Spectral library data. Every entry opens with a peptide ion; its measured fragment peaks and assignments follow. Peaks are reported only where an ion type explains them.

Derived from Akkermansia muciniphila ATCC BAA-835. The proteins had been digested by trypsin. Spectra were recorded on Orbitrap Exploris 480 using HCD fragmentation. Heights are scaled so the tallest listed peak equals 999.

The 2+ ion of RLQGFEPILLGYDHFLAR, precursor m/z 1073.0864
110.071 [107] <imm H>
112.087 [28] <imm R-NH3>
120.081 [42] <imm F>
136.076 [30] <imm Y>
157.108 [36] <y1-H2O>
175.119 [183] <y1>
626.339 [29] <y5-NH3>
643.367 [999] <y5>
703.390 [42] <a6>
714.350 [47] <b6-NH3>
731.384 [242] <b6>
820.433 [71] <b14++>
893.969 [69] <b15++>
941.525 [38] <b8>
950.507 [45] <b16++>
978.487 [41] <y8>
986.526 [61] <y17-NH3++>
995.044 [43] <y17++>
1054.593 [37] <b9>
1064.580 [742] <precursor-NH3++>
1091.555 [33] <y9>
1167.674 [34] <b10>
1414.782 [167] <y12>
1485.758 [43] <b13-NH3>
1502.801 [453] <b13>
1525.800 [31] <y13-H2O>
How sure: confident

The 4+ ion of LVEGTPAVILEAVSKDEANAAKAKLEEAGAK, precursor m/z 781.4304
129.102 [160] <y1-H2O>
169.097 [85] <int(PA)>
185.165 [999] <a2>
201.123 [45] <y2-NH3>
213.160 [464] <b2>
229.118 [56] <int(VE)>
268.165 [121] <int(PAV)>
270.109 [54] <int(EGT-H2O)>
288.119 [57] <int(EGT)>
342.207 [48] <b3>
346.209 [47] <y4>
381.252 [60] <int(PAVI)>
500.271 [60] <b5>
650.350 [56] <b7-H2O>
668.363 [46] <b7>
717.382 [45] <y7>
748.395 [45] <y22+++>
786.101 [73] <y23+++>
808.418 [54] <y16++>
819.119 [57] <y24+++>
819.450 [108] <y24+++ M+1>
845.466 [52] <y8>
872.463 [46] <y17++>
875.151 [798] <y26+++>
908.832 [73] <y27+++>
915.986 [139] <y18++>
916.492 [238] <y18++ M+1>
927.839 [173] <y28+++>
970.859 [370] <y29+++>
1001.034 [152] <y20++>
1044.601 [46] <y10>
1065.561 [213] <y21++>
1122.103 [321] <y22++>
1178.644 [332] <y23++>
1228.178 [91] <y24++>
1263.696 [55] <y25++>
1312.229 [138] <y26++>
How sure: confident